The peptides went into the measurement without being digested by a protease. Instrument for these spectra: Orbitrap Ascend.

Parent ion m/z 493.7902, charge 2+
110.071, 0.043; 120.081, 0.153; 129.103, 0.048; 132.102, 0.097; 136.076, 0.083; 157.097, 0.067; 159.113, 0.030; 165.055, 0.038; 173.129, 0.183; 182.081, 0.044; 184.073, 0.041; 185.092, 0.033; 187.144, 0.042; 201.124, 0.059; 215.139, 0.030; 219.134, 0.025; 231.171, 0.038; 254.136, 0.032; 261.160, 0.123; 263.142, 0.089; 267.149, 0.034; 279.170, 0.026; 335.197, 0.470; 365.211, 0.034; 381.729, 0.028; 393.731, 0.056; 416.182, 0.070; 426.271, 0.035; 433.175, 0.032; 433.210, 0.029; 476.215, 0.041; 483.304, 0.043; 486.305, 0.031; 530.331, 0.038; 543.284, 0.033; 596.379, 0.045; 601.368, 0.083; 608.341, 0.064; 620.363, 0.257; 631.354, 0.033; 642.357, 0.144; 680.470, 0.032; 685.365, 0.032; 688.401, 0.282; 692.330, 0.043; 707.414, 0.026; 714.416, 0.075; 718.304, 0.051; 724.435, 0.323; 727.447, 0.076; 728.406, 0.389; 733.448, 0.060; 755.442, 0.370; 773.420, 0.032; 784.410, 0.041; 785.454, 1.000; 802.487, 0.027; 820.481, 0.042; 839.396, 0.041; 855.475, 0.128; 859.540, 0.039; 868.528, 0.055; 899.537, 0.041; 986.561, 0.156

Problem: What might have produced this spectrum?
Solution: SPLKAVQML
Posterior probability: 99%

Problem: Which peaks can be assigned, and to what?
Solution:
m/z 785.454: y7-NH3
m/z 724.435: b7
m/z 855.475: b8
m/z 132.102: y1
m/z 263.142: y2
m/z 157.097: a2
m/z 596.379: b6
m/z 899.537: y8
m/z 426.271: b4
m/z 185.092: b2
m/z 802.487: y7
m/z 707.414: b7-NH3